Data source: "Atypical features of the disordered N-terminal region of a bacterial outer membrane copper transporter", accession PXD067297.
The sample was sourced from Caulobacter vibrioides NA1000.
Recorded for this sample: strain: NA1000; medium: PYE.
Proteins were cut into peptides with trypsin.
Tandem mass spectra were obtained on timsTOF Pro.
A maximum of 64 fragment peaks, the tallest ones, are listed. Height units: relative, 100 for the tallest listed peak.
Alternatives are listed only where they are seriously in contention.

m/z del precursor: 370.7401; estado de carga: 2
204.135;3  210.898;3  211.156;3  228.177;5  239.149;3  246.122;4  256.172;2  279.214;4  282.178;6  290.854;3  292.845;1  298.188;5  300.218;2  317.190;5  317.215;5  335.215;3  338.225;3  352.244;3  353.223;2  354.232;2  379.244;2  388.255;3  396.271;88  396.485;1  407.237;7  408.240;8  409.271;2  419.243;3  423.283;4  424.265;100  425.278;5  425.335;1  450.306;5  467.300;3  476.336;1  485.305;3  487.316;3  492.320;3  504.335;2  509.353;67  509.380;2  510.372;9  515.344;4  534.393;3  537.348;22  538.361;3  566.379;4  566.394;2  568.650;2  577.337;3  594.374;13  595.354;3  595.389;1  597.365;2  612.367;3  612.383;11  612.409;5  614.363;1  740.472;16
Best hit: RVPALGK
Probability correct: 95%
PTMs: none
Monoisotopic mass: 739.4705 Da
Precursor mass error: -6.5 ppm
Explained intensity: 72%
Cleavages seen: 5 of 6
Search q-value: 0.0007
Measured neutral mass: 739.466 Da
Assignments:
204.135 y2
228.177 a2
239.149 b2-NH3
256.172 b2
282.178 int(PAL)
317.215 y3
335.215 b3-H2O
353.223 b3
388.255 y4
396.271 a4
407.237 b4-NH3
424.265 b4
485.305 y5
509.353 a5
537.348 b5
577.337 b6-NH3
594.374 b6
740.472 parent